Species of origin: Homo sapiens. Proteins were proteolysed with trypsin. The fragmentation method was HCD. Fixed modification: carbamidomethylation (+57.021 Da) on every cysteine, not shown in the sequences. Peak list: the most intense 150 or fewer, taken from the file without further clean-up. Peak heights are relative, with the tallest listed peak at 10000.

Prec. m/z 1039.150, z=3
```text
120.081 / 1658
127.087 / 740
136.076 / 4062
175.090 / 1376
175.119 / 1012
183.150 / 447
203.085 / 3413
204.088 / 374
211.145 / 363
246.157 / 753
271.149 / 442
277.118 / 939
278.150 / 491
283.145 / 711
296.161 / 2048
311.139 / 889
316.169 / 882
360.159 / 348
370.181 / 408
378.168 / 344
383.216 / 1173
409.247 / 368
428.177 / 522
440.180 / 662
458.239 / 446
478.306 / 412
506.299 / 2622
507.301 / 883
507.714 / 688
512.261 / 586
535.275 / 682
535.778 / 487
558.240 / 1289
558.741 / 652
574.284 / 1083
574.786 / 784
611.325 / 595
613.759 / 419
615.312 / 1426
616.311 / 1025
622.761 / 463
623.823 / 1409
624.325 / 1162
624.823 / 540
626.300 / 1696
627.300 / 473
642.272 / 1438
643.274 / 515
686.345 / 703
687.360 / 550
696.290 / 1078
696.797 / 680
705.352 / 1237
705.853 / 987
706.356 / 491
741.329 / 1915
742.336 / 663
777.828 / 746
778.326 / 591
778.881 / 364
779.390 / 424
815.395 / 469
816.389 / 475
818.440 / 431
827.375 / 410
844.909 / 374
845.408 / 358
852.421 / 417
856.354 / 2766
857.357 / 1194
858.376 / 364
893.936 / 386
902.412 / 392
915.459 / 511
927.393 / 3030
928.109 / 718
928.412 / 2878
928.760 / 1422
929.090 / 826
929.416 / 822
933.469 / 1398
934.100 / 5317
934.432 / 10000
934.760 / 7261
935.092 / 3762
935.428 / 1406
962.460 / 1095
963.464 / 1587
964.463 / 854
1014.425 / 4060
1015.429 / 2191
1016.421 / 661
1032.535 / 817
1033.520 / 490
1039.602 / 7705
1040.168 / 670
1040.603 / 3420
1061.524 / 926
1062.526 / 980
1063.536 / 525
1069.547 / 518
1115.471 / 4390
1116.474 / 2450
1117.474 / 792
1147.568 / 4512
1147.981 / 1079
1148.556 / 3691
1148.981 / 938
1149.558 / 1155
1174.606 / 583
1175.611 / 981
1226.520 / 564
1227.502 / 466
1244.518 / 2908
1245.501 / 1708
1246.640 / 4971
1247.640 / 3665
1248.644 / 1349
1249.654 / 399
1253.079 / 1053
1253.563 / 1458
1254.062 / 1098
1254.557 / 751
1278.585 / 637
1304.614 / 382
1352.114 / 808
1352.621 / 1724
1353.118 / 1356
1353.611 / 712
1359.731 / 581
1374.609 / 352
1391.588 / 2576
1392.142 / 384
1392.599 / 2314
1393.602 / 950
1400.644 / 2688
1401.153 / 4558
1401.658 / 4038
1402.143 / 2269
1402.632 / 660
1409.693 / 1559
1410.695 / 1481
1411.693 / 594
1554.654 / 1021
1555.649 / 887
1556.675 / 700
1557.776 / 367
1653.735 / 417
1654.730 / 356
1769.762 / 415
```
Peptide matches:
1) AMIPPTPLPTNDVDVYFETSADDNEHAR	0.99
Modifications: none
Elemental formula: C135H203N35O48S
Bonds covered: 17 of 27
Species: Homo sapiens
Neutral mass: 3114.428 Da
Residues the ladder does not order: A1-M2, P5-T6, P7-V15
Explained peaks:
* 175.12 = y1
* 246.16 = y2
* 383.22 = y3
* 512.26 = y4
* 626.30 = y5
* 741.33 = y6
* 856.35 = y7
* 927.39 = y8
* 1014.43 = y9
* 507.71 = y9++
* 1115.47 = y10
* 558.24 = y10++
* 1244.52 = y11
* 622.76 = y11++
* 1391.59 = y12
* 696.29 = y12++
* 1554.65 = y13
* 777.83 = y13++
* 1352.11 = y24++
* 1400.64 = y25++
* 934.10 = y25+++
* 203.09 = b2
* 316.17 = b3
* 611.33 = b6
* 1227.50 = y11-NH3
* 613.76 = y11-H2O++
* 1392.14 = y25-NH3++
* 175.09 = a2
* 278.15 = internal-PPT-H2O
* 296.16 = internal-PPT
* 378.17 = internal-DVY
* 409.25 = internal-IPPT
* 428.18 = internal-PTND
* 440.18 = internal-YFE
* 506.30 = internal-PPTPL
* 642.27 = internal-PTNDVD
* 120.08 = immonium F
* 136.08 = immonium Y
* 204.09 = b2 M+1
* 507.30 = internal-PPTPL M+1
* 558.74 = y10++ M+1
* 627.30 = y5 M+1
* 643.27 = internal-PTNDVD M+1
* 696.80 = y12++ M+1
* 742.34 = y6 M+1
* 778.33 = y13++ M+1
* 857.36 = y7 M+1
* 934.43 = y25+++ M+1
* 934.76 = y25+++ M+2
* 935.09 = y25+++ M+3
* 1015.43 = y9 M+1
* 1116.47 = y10 M+1
* 1117.47 = y10 M+2
* 1352.62 = y24++ M+1
* 1353.12 = y24++ M+2
* 1353.61 = y24++ M+3
* 1392.60 = y12 M+1
* 1393.60 = y12 M+2
* 1401.15 = y25++ M+1
* 1401.66 = y25++ M+2
* 1555.65 = y13 M+1